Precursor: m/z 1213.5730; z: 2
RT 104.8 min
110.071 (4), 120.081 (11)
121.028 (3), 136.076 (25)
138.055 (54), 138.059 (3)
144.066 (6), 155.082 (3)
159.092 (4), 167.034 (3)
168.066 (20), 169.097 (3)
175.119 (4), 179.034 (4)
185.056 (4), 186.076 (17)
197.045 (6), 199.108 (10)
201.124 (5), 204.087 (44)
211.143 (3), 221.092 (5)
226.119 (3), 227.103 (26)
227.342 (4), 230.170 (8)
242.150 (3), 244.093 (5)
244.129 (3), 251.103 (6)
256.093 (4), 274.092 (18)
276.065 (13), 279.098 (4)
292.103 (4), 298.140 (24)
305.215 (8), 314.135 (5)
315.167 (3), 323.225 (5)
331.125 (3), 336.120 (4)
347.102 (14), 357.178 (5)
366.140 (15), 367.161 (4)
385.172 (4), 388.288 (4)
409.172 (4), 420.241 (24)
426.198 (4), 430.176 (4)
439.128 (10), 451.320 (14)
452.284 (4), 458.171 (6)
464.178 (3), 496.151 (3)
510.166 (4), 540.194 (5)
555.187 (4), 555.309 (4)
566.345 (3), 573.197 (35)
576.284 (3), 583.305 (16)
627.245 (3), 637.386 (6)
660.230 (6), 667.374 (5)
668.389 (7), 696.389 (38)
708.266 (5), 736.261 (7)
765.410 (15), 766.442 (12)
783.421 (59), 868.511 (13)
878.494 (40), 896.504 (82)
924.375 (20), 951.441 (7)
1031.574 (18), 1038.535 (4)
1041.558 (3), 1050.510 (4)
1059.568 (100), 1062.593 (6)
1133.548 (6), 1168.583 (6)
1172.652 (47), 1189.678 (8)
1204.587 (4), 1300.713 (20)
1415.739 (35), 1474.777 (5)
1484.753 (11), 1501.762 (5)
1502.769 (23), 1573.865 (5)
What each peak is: 627.245 is y5 | 924.375 is y8 | 420.241 is b1 | 583.305 is b2 | 696.389 is b3 | 783.421 is b4 | 896.504 is b5 | 1059.568 is b6 | 1172.652 is b7 | 1300.713 is b8 | 1415.739 is b9 | 1502.769 is b10 | 765.410 is b4-H2O | 878.494 is b5-H2O | 1041.558 is b6-H2O | 1484.753 is b10-H2O | 555.309 is a2 | 668.389 is a3 | 868.511 is a5 | 1031.574 is a6 | 1474.777 is a10 | 199.108 is int(PE-CO) | 201.124 is int(LS) | 221.092 is int(YG) | 227.103 is int(PE) | 242.150 is int(LQ) | 244.093 is int(QD) | 251.103 is int(DY-CO) | 276.065 is int(C(cam)D) | 279.098 is int(DY) | 298.140 is int(PEA) | 314.135 is int(SPE) | 331.125 is int(QDS) | 336.120 is int(DYG) | 347.102 is int(AC(cam)D) | 357.178 is int(LQD) | 385.172 is int(SPEA) | 439.128 is int(C(cam)DY) | 458.171 is int(PEAC(cam)) | 496.151 is int(C(cam)DYG) | 510.166 is int(AC(cam)DY) | 573.197 is int(PEAC(cam)D) | 736.261 is int(PEAC(cam)DY) | 136.076 is immonium Y | 305.215 is whole tag
ID: (tmtpro)-DYLSLYLQDSPEAC(cam)DYGL
Confidence in the match: very strong, 99%
Other contenders: -
Modifications: a TMTpro tag on the N-terminus and carbamidomethylation on C14
Molecular formula: C102[13C]7H161N21[15N]2O37S
Mass error: -0.2 ppm
Share of listed intensity explained: 67%
Cleavages seen: 11 of 17
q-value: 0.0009
Organism: Rattus norvegicus
Observed mass: 2425.131 Da

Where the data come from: The biological material was derived from Rattus norvegicus. Sample conditions: material: hippocampus; time: young adult (8 weeks old at start); tmt mix: ethanol gavage and water gavage rats; fraction: 20. Digestion protease: trypsin. Spectra from Q Exactive HF.